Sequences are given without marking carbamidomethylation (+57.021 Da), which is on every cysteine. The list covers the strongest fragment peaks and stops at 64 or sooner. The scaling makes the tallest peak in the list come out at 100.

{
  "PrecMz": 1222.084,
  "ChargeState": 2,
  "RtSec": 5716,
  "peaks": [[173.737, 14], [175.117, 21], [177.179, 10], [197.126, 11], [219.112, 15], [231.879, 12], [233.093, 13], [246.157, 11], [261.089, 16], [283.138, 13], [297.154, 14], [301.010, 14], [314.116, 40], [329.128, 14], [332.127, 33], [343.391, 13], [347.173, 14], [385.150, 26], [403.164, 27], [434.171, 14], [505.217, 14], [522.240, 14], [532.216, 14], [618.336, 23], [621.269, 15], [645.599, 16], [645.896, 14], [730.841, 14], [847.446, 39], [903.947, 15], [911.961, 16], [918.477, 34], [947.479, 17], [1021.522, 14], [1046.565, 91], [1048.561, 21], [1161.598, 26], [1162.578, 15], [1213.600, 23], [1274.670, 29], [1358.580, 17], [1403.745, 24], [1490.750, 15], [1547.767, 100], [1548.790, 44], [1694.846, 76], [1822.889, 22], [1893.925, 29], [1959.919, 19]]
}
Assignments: 175.117 y1, 219.112 int(AF), 233.093 a2, 246.157 y2, 261.089 b2, 314.116 b3-H2O, 332.127 b3, 347.173 int(FAQ), 385.150 b4-H2O, 403.164 b4, 532.216 b5-H2O, 618.336 y5, 621.269 b6, 847.446 y7, 911.961 y16++, 918.477 y8, 947.479 y17++, 1046.565 y9, 1161.598 y10, 1213.600 parent-NH3++, 1274.670 y11, 1403.745 y12, 1490.750 y13, 1547.767 y14, 1694.846 y15, 1822.889 y16, 1893.925 y17
Assignment: EMAAFAQFGSELDKATQMQLAR, probability 99%
Mods: none; Molecular formula: C105H167N29O34S2; Matched intensity: 70%; Bonds covered: 17 of 21; From protein: ATP synthase subunit alpha (atpA, A0A0K2G725); Position in protein: 391-412; Organism: Nitrospira moscoviensis

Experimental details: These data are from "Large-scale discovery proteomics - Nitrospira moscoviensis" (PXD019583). The analysed material came from Nitrospira moscoviensis. Sample details: run type: fraction series; strain: M-1; genome: NZ_CP011801.1; material: cells; medium: NOB mineral salts medium with nitrite; setting: membrane bioreactor, steady state; extract: soluble protein fraction, high pH reversed-phase fractionated; fraction: high pH fraction 6. The enzyme used for digestion was trypsin. Acquisition instrument: Q Exactive.